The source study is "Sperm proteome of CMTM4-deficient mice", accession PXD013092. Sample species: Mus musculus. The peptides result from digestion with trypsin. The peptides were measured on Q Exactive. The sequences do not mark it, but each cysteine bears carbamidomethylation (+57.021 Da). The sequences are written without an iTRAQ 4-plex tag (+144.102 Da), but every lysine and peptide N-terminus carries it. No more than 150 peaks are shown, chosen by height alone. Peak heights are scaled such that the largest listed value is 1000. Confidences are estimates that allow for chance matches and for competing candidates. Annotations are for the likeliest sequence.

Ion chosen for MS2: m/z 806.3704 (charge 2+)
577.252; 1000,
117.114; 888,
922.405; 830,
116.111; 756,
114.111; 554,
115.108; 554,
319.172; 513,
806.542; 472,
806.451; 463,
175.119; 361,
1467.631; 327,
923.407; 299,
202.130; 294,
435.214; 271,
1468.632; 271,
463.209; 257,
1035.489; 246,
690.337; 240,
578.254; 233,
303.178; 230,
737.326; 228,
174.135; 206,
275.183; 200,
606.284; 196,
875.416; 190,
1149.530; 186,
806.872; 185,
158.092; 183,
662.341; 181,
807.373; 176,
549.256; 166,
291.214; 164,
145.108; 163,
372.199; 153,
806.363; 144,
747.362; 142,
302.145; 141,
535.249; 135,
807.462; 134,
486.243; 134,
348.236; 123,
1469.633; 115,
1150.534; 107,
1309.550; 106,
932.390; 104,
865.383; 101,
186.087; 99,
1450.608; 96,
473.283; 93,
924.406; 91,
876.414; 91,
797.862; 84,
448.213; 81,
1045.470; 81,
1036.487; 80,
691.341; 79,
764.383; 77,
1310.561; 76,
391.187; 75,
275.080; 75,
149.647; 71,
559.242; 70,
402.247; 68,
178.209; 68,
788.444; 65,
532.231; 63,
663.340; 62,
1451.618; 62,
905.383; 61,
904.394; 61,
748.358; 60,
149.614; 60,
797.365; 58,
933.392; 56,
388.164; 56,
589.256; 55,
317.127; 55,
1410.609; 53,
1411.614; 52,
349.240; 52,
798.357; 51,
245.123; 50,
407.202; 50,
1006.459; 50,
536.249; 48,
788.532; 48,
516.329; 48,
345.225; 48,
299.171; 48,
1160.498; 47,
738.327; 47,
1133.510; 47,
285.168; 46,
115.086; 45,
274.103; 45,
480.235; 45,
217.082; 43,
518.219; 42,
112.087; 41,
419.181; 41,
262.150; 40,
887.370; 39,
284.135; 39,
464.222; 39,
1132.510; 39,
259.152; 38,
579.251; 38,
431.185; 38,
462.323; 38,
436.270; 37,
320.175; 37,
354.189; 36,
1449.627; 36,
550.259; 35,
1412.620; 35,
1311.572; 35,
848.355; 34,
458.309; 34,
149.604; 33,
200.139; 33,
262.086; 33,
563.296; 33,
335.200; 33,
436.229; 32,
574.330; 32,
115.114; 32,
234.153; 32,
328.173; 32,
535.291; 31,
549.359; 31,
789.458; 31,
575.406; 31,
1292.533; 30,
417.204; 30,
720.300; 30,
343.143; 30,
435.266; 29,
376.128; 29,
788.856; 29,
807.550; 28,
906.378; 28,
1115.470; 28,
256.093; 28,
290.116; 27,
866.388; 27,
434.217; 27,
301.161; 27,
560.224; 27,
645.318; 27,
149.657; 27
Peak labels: 112.087 = immonium R-NH3 | 114.111 = reporter | 115.108 = reporter | 115.114 = reporter | 116.111 = reporter | 117.114 = reporter | 145.108 = intact tag | 158.092 = y_1-NH3 | 174.135 = a_1 | 175.119 = y_1 | 186.087 = int. GQ | 202.130 = b_1 | 217.082 = int. SE | 245.123 = y_2-NH3 | 256.093 = int. SEG-H2O | 262.086 = int. TC | 262.150 = y_2 | 274.103 = int. SEG | 275.080 = int. CN | 275.183 = a_2 | 285.168 = b_2-H2O | 290.116 = int. MAS | 299.171 = int. IGQ | 301.161 = y_3-H2O | 302.145 = y_3-NH3 | 303.178 = b_2 | 317.127 = int. GQM | 319.172 = y_3 | 320.175 = y_3 13C | 376.128 = int. TCN | 388.164 = int. CNI | 431.185 = y_4-NH3 | 435.214 = a_3 | 448.213 = y_4 | 463.209 = b_3 | 518.219 = y_5-NH3 | 535.249 = y_5 | 536.249 = y_5 13C | 549.256 = a_4 | 550.259 = a_4 13C | 559.242 = b_4-H2O | 560.224 = b_4-NH3 | 577.252 = b_4 | 578.254 = b_4 13C | 589.256 = y_6-NH3 | 606.284 = y_6 | 662.341 = a_5 | 663.340 = a_5 13C | 690.337 = b_5 | 691.341 = b_5 13C | 720.300 = y_7-NH3 | 737.326 = y_7 | 738.327 = y_7 13C | 747.362 = b_6 | 797.365 = parent-H2O++ | 797.862 = parent-NH3++ | 798.357 = parent-NH3++ 13C | 848.355 = y_8-NH3 | 865.383 = y_8 | 866.388 = y_8 13C | 875.416 = b_7 | 876.414 = b_7 13C | 904.394 = y_9-H2O | 905.383 = y_9-NH3 | 922.405 = y_9 | 923.407 = y_9 13C | 924.406 = y_9 13C2 | 1006.459 = b_8 | 1035.489 = y_10 | 1036.487 = y_10 13C | 1132.510 = y_11-NH3 | 1133.510 = y_11-NH3 13C | 1149.530 = y_11 | 1150.534 = y_11 13C | 1292.533 = y_12-NH3 | 1309.550 = y_12 | 1310.561 = y_12 13C | 1311.572 = y_12 13C2 | 1410.609 = y_13 | 1411.614 = y_13 13C | 1412.620 = y_13 13C2
Best candidate: GTCNIGQMASEGSR [0.99]
Modifications: only the fixed ones
Precursor mass error: -0.0 ppm
Explained intensity: 70%
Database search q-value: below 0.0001